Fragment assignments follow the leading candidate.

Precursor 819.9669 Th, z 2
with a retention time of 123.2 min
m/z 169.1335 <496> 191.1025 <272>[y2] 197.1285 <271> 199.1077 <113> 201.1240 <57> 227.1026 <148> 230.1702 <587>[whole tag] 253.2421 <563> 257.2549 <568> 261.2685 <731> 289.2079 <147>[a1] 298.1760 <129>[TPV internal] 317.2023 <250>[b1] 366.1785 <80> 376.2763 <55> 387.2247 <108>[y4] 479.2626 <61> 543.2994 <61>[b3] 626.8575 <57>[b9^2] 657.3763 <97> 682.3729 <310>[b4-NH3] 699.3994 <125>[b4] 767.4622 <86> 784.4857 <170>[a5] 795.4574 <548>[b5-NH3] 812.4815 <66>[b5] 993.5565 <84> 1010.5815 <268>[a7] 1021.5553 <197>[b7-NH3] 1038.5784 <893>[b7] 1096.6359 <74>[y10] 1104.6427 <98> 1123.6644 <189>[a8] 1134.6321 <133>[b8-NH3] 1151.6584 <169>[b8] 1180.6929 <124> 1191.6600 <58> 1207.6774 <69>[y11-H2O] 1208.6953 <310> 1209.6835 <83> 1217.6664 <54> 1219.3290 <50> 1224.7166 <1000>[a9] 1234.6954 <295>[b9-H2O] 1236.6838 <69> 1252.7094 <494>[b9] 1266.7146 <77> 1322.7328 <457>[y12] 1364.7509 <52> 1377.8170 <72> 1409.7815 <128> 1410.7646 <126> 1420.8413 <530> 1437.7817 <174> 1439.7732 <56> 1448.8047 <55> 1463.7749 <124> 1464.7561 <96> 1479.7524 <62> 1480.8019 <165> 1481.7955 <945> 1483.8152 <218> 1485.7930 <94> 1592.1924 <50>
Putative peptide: (+229.16)-SPERLPEITPVTA - 0.99
Modifications: a TMT 6/10/11-plex tag on the N-terminus
Chemical formula: C70[13C]4H124N17[15N]O23
Explained intensity: 49%
Bonds covered: 8 of 12
Organism: Mytilus galloprovincialis
Observed mass: 1637.919 Da
Order not fixed by the main ion series: P2-E3, P6-E7, P10-V11, T12-A13

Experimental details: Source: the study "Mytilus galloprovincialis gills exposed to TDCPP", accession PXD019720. The sample material stems from Mytilus galloprovincialis. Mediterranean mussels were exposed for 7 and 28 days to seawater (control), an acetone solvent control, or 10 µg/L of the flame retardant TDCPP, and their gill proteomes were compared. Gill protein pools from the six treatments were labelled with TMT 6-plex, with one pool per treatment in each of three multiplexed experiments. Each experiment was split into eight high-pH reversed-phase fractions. Experimental condition: run type: fraction series; material: gills; mixed conditions: control, solvent control (acetone) and TDCPP 10 µg/L at 7 and 28 days; extract: high pH reversed-phase peptide fraction; fraction: fraction 4. The peptides come from proteins digested with trypsin. Acquisition was done on LTQ Orbitrap Elite.